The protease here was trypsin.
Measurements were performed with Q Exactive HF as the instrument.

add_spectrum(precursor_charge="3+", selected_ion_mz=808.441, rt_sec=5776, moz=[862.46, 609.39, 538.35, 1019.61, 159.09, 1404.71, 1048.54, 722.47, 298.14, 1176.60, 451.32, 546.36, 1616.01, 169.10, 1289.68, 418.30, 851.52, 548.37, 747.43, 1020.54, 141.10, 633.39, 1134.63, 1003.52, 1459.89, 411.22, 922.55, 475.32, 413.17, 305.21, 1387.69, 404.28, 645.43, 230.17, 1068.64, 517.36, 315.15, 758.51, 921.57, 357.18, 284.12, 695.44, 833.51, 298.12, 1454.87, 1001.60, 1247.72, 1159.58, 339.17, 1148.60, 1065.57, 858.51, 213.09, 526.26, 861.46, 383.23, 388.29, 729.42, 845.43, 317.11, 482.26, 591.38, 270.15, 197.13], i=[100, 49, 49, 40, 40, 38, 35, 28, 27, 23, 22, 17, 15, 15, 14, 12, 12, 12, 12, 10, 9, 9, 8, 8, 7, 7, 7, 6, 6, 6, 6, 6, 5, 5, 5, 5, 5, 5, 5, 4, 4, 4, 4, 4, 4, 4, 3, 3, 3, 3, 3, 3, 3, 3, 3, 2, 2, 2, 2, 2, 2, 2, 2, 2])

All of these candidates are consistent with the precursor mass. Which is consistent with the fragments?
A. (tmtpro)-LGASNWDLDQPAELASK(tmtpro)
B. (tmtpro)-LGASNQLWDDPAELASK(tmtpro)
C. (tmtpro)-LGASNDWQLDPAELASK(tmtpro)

The answer is (tmtpro)-LGASNDWQLDPAELASK(tmtpro), option C. The matched b and y ions number 15 for A, 16 for B and 20 for C.

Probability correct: 99%
Fragment ions:
141.10,internal PA-CO
159.09,immonium W
169.10,internal PA
213.09,internal DP
284.12,internal DPA
298.14,internal PAE
305.21,cleaved tag
315.15,internal WQ
317.11,internal SND
357.18,internal QLD
411.22,internal PAEL
413.17,internal DPAE
418.30,b1
451.32,y1
475.32,b2
482.26,internal PAELA
538.35,y2
546.36,b3
591.38,y3-H2O
609.39,y3
633.39,b4
722.47,y4
729.42,b5-H2O
747.43,b5
833.51,y5-H2O
845.43,b6-NH3
851.52,y5
862.46,b6
922.55,y6
1001.60,y7-H2O
1003.52,y16++
1019.61,y7
1020.54,a7
1048.54,b7
1134.63,y8
1148.60,a8
1159.58,b8-NH3
1176.60,b8
1247.72,y9
1289.68,b9
1387.69,b10-NH3
1404.71,b10